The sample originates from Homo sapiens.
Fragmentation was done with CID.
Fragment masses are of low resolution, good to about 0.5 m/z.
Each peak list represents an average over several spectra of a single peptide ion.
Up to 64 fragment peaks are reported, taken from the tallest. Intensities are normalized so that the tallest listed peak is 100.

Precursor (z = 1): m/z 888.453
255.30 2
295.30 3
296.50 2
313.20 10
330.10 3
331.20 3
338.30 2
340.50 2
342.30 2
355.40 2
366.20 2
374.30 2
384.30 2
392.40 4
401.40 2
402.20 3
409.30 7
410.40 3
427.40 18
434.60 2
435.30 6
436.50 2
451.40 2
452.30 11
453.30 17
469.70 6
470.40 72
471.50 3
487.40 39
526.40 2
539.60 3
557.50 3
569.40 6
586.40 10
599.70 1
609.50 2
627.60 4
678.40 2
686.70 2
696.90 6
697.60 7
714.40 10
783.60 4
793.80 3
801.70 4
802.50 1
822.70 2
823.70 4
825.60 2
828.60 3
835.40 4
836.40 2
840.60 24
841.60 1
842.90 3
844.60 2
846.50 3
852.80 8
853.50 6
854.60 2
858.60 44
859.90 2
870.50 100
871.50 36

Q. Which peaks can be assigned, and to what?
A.
ion	m/z
y4-NH3	470.40
y4-NH3 M+1	471.50
y4	487.40
y5	586.40
b7 or y6	714.40
p-H2O	870.50

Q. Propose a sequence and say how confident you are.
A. SSQVPQSR
P(correct): 99%

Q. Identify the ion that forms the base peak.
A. m/z 870.50 represents p-H2O, namely the whole peptide after loss of water.